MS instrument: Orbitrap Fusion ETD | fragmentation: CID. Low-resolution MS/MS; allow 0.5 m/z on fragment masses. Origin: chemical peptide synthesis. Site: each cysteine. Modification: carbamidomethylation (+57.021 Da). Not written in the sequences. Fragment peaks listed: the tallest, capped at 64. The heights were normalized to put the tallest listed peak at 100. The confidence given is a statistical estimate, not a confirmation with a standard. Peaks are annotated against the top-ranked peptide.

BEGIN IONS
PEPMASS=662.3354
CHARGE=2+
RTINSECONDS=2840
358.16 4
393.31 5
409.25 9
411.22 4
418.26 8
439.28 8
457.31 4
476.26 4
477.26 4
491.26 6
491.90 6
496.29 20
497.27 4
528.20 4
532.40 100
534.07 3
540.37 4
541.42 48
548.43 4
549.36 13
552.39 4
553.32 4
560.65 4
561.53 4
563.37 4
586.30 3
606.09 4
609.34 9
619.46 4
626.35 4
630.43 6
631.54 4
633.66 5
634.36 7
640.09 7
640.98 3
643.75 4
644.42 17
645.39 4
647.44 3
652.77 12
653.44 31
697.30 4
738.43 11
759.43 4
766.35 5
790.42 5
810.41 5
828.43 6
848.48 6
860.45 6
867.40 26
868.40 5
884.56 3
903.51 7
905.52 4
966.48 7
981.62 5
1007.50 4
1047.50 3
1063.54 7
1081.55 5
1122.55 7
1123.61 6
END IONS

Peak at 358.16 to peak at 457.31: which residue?
For a gap of 99.15, the match is valine (V), with residue mass 99.07.

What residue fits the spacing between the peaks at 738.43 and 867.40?
The gap amounts to 128.97; the matching residue is glutamate (E) at residue mass 129.04.

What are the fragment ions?
409.25: y3, 496.29: y4, 609.34: y5, 738.43: y6, 867.40: y7, 966.48: y8, 358.16: b3, 457.31: b4, 586.30: b5, 828.43: b7, 439.28: b4-H2O, 697.30: b6-H2O, 810.41: b7-H2O, 653.44: prec-H2O^2, 497.27: y4 iso1, 868.40: y7 iso1

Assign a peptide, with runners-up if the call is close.
EDLVEELSFSR, 0.90

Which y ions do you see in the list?
y3, y4, y5, y6, y7 and y8.

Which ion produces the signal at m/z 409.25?
Peak at m/z 409.25, assigned y3: the last 3 residues (FSR), charge 1+.

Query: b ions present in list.
b3, b4, b5 and b7.